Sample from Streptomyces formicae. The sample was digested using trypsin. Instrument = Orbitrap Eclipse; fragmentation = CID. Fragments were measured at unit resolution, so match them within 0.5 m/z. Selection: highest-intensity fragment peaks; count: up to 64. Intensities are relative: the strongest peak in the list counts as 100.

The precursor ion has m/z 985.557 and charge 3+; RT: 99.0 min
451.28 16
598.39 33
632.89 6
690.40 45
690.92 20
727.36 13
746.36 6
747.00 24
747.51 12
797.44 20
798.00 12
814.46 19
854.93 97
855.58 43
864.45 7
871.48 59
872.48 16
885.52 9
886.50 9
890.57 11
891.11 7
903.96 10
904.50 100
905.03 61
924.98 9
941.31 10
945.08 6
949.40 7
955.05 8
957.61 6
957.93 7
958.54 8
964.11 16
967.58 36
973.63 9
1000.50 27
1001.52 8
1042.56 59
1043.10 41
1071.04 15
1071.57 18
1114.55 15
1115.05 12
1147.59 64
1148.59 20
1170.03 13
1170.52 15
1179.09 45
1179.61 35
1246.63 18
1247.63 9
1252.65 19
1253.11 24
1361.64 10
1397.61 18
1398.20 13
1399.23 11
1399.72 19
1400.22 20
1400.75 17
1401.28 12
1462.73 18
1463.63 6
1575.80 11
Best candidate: [+304.2071]-AK[+304.2071]LELTDITDVFEGSEFK[+304.2071] (99%)
Elemental formula: C116[13C]21H219N23[15N]6O41
Monoisotopic mass: 2953.6470 Da
Backbone bonds with an ion: 12 of 17
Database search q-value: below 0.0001
From protein: Aspartate--tRNA ligase (aspS, A0A291QBJ1)
Protein positions: 295-312
Observed mass: 2953.649 Da
Residues the ladder does not order: A1-T6
Assigned peaks:
451.28 16 y1
598.39 33 y2
632.89 6 b6 2+
690.40 45 b7 2+
690.92 20 unknown
727.36 13 y3
746.36 6 unknown
747.00 24 b8 2+
747.51 12 unknown
797.44 20 b9 2+ or y4-NH3
798.00 12 unknown
814.46 19 y4
854.93 97 b10 2+
855.58 43 unknown
864.45 7 unknown
871.48 59 y5
872.48 16 y5 iso1
885.52 9 unknown
886.50 9 unknown
890.57 11 unknown
891.11 7 unknown
903.96 10 unknown
904.50 100 b11 2+
905.03 61 unknown
924.98 9 unknown
941.31 10 unknown
945.08 6 unknown
949.40 7 unknown
955.05 8 unknown
957.61 6 unknown
957.93 7 unknown
958.54 8 unknown
964.11 16 unknown
967.58 36 unknown
973.63 9 unknown
1000.50 27 y6
1001.52 8 y6 iso1
1042.56 59 b13 2+
1043.10 41 unknown
1071.04 15 unknown
1071.57 18 b14 2+
1114.55 15 b15 2+
1115.05 12 unknown
1147.59 64 y7
1148.59 20 y7 iso1
1170.03 13 unknown
1170.52 15 unknown
1179.09 45 b16 2+
1179.61 35 unknown
1246.63 18 y8
1247.63 9 y8 iso1
1252.65 19 unknown
1253.11 24 b17 2+
1361.64 10 y9
1397.61 18 unknown
1398.20 13 unknown
1399.23 11 unknown
1399.72 19 unknown
1400.22 20 unknown
1400.75 17 unknown
1401.28 12 unknown
1462.73 18 y10
1463.63 6 y10 iso1
1575.80 11 y11